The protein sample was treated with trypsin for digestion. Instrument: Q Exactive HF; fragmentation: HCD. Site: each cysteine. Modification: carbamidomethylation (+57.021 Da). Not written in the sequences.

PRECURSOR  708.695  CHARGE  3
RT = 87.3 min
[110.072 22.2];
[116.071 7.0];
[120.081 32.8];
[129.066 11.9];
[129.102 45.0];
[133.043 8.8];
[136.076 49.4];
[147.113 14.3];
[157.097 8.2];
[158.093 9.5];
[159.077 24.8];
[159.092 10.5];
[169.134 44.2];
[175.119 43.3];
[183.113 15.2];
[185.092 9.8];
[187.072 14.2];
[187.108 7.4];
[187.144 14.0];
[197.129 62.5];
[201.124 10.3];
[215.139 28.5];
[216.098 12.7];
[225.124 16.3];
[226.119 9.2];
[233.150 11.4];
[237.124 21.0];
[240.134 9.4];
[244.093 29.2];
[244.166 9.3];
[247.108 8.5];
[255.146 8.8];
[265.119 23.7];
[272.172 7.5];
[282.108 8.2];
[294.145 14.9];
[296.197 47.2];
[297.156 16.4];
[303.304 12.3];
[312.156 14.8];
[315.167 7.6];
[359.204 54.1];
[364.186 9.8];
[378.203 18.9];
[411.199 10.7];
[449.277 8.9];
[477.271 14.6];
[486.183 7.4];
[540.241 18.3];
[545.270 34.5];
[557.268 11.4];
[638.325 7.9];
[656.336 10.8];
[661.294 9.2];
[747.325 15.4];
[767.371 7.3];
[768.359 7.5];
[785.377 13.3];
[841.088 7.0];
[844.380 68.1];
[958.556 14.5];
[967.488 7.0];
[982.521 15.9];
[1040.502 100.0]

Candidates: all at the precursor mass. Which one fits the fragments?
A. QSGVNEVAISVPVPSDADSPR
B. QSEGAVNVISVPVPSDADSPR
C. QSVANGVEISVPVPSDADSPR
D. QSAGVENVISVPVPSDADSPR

C, peptide QSVANGVEISVPVPSDADSPR. Looking at matched b and y ions, we get 9 for A, 9 for B, 12 for C and 9 for D.

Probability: 0.99
What each peak is: {"y10": 1040.50, "y8": 844.38, "y3": 359.20, "internal-VPV": 296.20, "y1": 175.12, "y5": 545.27, "b6-NH3": 540.24, "b3-H2O": 297.16, "y7": 747.33, "b8": 785.38, "b2": 216.10, "b6": 557.27, "b7": 656.34, "y1-NH3": 158.09, "y2-NH3": 255.15, "b7-H2O": 638.33, "b3": 315.17, "y2": 272.17, "b8-NH3": 768.36, "internal-PSDAD": 486.18, "b8-H2O": 767.37, "b10-H2O": 967.49}